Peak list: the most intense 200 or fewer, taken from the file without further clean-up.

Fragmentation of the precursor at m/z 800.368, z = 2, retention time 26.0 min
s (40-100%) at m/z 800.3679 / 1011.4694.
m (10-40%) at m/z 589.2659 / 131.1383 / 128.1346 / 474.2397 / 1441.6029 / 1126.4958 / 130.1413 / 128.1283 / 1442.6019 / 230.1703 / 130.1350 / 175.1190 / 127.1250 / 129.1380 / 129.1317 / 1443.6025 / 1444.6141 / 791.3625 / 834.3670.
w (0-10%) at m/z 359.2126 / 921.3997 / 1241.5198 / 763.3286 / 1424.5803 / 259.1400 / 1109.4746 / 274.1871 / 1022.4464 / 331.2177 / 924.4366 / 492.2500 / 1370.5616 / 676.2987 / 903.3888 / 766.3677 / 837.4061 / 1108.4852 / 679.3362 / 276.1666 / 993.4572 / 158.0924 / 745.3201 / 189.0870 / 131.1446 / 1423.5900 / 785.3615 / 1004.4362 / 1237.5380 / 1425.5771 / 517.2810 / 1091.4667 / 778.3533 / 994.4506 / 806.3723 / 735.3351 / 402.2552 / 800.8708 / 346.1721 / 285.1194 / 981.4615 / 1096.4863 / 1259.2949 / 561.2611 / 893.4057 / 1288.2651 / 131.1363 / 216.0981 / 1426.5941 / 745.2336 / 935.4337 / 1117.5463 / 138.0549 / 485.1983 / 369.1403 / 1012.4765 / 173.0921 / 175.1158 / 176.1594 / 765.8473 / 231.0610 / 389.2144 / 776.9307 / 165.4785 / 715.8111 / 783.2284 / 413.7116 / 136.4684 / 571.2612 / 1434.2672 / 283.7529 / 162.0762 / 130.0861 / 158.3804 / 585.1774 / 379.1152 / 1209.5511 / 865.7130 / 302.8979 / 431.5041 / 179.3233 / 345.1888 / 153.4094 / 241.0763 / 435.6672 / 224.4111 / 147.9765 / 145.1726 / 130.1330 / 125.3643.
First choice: [TMT6plex]-EDDSSASTSQSTR
Match confidence: confident
Modifications: a TMT 6/10/11-plex tag on the N-terminus
Share of listed intensity explained: 76%
Peak annotations: [(127.1250, "tag reporter"), (128.1283, "tag reporter"), (128.1346, "tag reporter"), (129.1317, "tag reporter"), (129.1380, "tag reporter"), (130.1330, "tag reporter"), (130.1350, "tag reporter"), (130.1413, "tag reporter"), (131.1363, "tag reporter"), (131.1383, "tag reporter"), (131.1446, "tag reporter"), (158.0924, "y1-NH3+"), (175.1190, "y1+"), (189.0870, "internal ST"), (216.0981, "internal SQ"), (230.1703, "whole tag"), (231.0610, "internal DD"), (259.1400, "y2-NH3+"), (276.1666, "y2+"), (331.2177, "a1+"), (345.1888, "y3-H2O+"), (346.1721, "y3-NH3+"), (359.2126, "b1+"), (474.2397, "b2+"), (571.2612, "b3-H2O+"), (589.2659, "b3+"), (676.2987, "b4+"), (679.3362, "y6+"), (735.3351, "a5+"), (745.3201, "b5-H2O+"), (763.3286, "b5+"), (766.3677, "y7+"), (791.3625, "parent-H2O++"), (800.3679, "parent++"), (800.8708, "parent++ isotope"), (806.3723, "a6+"), (834.3670, "b6+"), (837.4061, "y8+"), (893.4057, "a7+"), (903.3888, "b7-H2O+"), (921.3997, "b7+"), (924.4366, "y9+"), (993.4572, "y10-H2O+"), (994.4506, "a8+"), (1004.4362, "b8-H2O+"), (1011.4694, "y10+"), (1012.4765, "y10+ isotope"), (1022.4464, "b8+"), (1091.4667, "b9-H2O+"), (1108.4852, "y11-H2O+"), (1109.4746, "b9+"), (1126.4958, "y11+"), (1237.5380, "b10+"), (1241.5198, "y12+")]

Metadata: Species of origin: Homo sapiens. The sample: material: cells; medium: IMDM with GlutaMAX and 10% fetal bovine serum; extract: pSer/pThr phosphopeptides (Ti4+-IMAC). The sample was digested using trypsin. The spectra come from Q Exactive Plus, and fragmentation was by HCD.